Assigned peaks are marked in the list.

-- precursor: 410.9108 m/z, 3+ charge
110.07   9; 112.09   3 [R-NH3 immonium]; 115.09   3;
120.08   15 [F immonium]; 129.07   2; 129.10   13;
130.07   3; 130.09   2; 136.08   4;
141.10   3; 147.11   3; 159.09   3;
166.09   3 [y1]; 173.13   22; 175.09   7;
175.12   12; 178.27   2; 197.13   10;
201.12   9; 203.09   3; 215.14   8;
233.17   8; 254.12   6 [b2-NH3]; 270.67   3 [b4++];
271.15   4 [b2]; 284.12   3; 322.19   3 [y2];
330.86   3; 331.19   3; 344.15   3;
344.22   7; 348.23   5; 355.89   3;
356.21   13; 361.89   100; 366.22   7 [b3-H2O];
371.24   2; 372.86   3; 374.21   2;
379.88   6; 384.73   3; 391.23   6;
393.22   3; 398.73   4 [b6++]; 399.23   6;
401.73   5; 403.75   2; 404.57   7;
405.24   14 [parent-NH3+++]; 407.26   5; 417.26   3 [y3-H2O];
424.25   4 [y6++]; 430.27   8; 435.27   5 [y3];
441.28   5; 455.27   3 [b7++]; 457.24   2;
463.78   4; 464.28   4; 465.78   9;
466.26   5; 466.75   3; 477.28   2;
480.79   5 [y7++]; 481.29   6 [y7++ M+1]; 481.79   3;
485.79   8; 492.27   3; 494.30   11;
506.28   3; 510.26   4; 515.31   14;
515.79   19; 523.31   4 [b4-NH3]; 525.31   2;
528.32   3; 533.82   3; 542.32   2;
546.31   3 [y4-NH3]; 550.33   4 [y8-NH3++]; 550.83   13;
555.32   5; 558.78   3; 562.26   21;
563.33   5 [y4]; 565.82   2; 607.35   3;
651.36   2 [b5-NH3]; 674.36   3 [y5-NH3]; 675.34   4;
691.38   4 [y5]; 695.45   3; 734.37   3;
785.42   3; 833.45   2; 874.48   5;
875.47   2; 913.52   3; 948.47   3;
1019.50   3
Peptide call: NRIRQQLRF, probability 99%
Monoisotopic mass: 1229.7105 Da | Intensity explained: 18% | Cleavages seen: 7 of 8 | From protein: Origin recognition complex subunit 1 (ORC1, Q13415) | Protein positions: 389-397 | Taxon: Homo sapiens | Observed mass: 1229.711 Da | Order taken from the database: N1-R2

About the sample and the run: Sample source (organism): Homo sapiens. The sample: clinical group: acute myeloid leukemia; extract: HLA-bound peptides (immunoprecipitation). Enzyme field: none; sample not digested. Note that fragmentation was by HCD.